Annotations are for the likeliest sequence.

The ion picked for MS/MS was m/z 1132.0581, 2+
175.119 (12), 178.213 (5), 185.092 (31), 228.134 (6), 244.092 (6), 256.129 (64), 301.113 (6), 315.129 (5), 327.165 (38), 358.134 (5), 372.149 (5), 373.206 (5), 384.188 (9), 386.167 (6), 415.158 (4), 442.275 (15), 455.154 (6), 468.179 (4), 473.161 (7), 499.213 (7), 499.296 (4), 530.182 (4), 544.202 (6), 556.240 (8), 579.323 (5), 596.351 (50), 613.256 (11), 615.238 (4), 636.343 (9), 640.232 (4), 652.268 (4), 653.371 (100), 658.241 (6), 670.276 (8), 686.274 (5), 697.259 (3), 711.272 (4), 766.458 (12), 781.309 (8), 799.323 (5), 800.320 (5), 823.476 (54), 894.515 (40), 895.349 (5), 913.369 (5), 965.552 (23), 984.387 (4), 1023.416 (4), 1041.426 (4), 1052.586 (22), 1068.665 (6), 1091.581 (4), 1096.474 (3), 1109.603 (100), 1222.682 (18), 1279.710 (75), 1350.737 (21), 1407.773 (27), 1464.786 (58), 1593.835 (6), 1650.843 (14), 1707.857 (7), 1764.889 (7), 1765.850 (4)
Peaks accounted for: 175.119 = y1; 442.275 = y4; 499.296 = y5; 596.351 = y6; 653.371 = y7; 766.458 = y8; 823.476 = y9; 894.515 = y10; 965.552 = y11; 1052.586 = y12; 1109.603 = y13; 1222.682 = y14; 1279.710 = y15; 1350.737 = y16; 1407.773 = y17; 1464.786 = y18; 1593.835 = y19; 1650.843 = y20; 1707.857 = y21; 1764.889 = y22; 185.092 = b2; 256.129 = b3; 327.165 = b4; 384.188 = b5; 499.213 = b6; 556.240 = b7; 613.256 = b8; 670.276 = b9; 799.323 = b10; 913.369 = b12; 984.387 = b13; 1041.426 = b14; 579.323 = y6-NH3; 636.343 = y7-NH3; 1091.581 = y13-H2O; 652.268 = b9-H2O; 781.309 = b10-H2O; 895.349 = b12-H2O; 1023.416 = b14-H2O; 228.134 = a3; 244.092 = internal AGD; 301.113 = internal AGDG; 315.129 = internal AAGD; 800.320 = b10 isotope
ID: (ac)-AAAAGDGGGEGGAGLGSAAGLGPGPGLR (99%)
Elemental formula: C93H151N31O35 | Error: +1.2 ppm | Backbone bonds with an ion: 24 of 27 | Neutral mass: 2262.102 Da

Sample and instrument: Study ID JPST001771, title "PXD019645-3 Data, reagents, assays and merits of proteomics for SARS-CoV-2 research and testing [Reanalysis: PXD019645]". Recorded for this sample: material: cells. Proteins were cut into peptides with trypsin. Acquired on Orbitrap Fusion Lumos.